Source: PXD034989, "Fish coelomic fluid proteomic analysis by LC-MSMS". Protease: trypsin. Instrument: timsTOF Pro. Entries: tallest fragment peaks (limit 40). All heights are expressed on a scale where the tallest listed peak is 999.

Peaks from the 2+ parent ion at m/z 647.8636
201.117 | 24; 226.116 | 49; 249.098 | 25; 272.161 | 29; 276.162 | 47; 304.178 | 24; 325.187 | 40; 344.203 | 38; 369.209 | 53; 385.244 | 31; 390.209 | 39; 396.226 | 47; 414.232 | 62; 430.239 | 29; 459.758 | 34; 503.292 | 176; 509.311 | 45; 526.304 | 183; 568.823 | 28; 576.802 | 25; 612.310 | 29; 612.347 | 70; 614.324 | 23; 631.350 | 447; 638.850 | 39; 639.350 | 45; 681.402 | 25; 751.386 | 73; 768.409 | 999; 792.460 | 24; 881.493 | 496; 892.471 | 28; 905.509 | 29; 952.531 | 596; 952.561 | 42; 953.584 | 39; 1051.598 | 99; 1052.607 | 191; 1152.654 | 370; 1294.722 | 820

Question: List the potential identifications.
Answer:
* AATVALHQLNTR	0.99

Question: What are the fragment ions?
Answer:
768.409: y6
1294.722: prec
952.531: y8
881.493: y7
631.350: y5
1152.654: y10
526.304: y9²⁺
503.292: y4
1051.598: y9
751.386: y6-NH3
612.347: y11²⁺
414.232: b5
226.116: b3-H2O
396.226: b5-H2O
276.162: y2
509.311: b6-H2O
639.350: prec-NH3²⁺
325.187: b4-H2O
390.209: y3
385.244: int. TVAL
905.509: b9
272.161: int. ATV
614.324: y5-NH3

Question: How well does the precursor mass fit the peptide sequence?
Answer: The calculated value is m/z 647.8649, and the resulting error is -2.1 ppm.

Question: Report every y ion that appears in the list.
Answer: y2, y3, y4, y5, y6, y7, y8, y9, y10 and y11.

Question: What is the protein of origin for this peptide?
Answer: Latexin-like (LOC109104556, A0A8C1LZ13, Cyprinus carpio), residues 63 to 74; number of other genes with the same peptide: 5.

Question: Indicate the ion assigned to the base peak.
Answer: The signal at m/z 768.409 is annotated y6: the last 6 residues (HQLNTR), charge 1+.